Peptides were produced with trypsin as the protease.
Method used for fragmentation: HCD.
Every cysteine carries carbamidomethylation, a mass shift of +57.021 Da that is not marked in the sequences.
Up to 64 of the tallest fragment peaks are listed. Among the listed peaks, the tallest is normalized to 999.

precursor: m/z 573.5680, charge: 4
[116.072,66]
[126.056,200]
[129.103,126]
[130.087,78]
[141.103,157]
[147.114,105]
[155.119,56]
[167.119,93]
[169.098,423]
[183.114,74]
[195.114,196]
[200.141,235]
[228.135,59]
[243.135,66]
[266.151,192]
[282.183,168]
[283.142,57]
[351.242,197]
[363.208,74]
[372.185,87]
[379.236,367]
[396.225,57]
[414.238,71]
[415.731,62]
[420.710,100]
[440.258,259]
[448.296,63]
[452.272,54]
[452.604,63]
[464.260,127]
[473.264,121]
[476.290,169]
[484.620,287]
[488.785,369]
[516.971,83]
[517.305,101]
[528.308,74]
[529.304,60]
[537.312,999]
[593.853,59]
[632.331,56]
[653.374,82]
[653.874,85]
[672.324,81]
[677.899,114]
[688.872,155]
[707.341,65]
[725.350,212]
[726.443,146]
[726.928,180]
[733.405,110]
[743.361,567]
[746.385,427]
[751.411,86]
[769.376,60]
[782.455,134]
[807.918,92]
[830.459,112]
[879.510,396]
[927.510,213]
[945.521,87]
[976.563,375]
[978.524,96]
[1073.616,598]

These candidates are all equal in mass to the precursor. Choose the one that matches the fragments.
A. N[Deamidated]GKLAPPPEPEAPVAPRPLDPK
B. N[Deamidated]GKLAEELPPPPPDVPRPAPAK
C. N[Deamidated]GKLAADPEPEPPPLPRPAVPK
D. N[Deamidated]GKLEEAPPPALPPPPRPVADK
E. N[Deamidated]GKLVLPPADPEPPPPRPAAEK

Answer: D

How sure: 99%
Fragment ions:
mz,ion
129.103,y1-H2O
130.087,y1-NH3
141.103,internal AP-CO
147.114,y1
167.119,internal PP-CO
169.098,internal AP
195.114,internal PP
243.135,internal LE
266.151,internal APP
282.183,internal PAL
283.142,b3-H2O
372.185,b7++
379.236,internal PPAL
396.225,b4-H2O
414.238,b4
420.710,b8++
440.258,y8++
452.272,y13+++
452.604,y13+++ M+1
476.290,internal PPPAL
484.620,y14+++
488.785,y9++
516.971,y15+++
517.305,y15+++ M+1
528.308,y10-H2O++
529.304,y5
537.312,y10++
593.853,y11++
672.324,b6
677.899,y13++
725.350,b7-H2O
743.361,b7
782.455,y7
879.510,y8
976.563,y9
1073.616,y10